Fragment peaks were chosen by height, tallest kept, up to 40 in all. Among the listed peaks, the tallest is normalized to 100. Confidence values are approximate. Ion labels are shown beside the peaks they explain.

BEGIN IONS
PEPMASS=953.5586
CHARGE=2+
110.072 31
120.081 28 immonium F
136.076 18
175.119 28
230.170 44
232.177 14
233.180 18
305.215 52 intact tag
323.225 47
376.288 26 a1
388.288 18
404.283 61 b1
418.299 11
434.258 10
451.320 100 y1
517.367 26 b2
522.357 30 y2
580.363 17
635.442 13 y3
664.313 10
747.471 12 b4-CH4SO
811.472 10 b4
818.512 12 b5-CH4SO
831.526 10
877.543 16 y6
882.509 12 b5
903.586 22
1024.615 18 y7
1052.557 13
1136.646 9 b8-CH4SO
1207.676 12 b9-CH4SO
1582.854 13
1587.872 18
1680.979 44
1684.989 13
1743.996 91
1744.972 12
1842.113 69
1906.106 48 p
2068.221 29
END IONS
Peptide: [TMTpro]-VLM[Oxidation]FAFGNALAK[TMTpro] (99%)
PTMs: a TMTpro tag on the N-terminus, oxidation on M3 and a TMTpro tag on K12; Calculated mass: 1905.1043 Da; Precursor error: -0.9 ppm; Intensity explained: 45%; Bonds covered: 8 of 11; From protein: Large ribosomal subunit protein mL37 (MRPL37, A0A9F3QS82); Residues: 262-273; Precursor neutral mass: 1905.103 Da; Order not fixed by the main ion series: M3-F4, G7-A9

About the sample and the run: The sample originates from Python bivittatus. Conditions of this sample: material: heart ventricle tissue; mixed: pooled feeding timepoints (TMT multiplex). Peptides were produced with trypsin as the protease. The spectra were recorded on Q Exactive HF-X. Peaks come from MaxQuant's processed lists, in which most multiply charged fragments are given as 1+.